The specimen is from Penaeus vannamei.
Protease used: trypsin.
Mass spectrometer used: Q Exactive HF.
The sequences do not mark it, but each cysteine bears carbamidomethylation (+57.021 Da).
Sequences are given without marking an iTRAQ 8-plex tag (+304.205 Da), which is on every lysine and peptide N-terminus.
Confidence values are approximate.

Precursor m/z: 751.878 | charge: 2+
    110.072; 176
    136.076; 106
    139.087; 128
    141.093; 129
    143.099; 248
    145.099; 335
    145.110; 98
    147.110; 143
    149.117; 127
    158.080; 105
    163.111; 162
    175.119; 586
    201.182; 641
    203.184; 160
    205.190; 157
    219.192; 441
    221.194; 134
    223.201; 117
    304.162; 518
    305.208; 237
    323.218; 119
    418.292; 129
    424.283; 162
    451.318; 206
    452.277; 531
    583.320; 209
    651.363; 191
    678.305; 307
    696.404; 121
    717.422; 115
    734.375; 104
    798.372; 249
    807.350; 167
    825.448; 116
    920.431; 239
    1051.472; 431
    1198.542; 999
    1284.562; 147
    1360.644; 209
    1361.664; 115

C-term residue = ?
R, arginine.

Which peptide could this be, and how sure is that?
1. FMLESASEER | 99%

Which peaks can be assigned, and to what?
175.119 = y1+ | 304.162 = y2+ | 424.283 = a1+ | 452.277 = b1+ | 583.320 = b2+ | 678.305 = y6+ | 696.404 = b3+ | 807.350 = y7+ | 825.448 = b4+ | 920.431 = y8+ | 1051.472 = y9+

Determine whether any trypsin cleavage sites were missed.
None present.

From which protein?
Ferritin (C7M84_023352, A0A3R7MIG4), residues 82 to 91.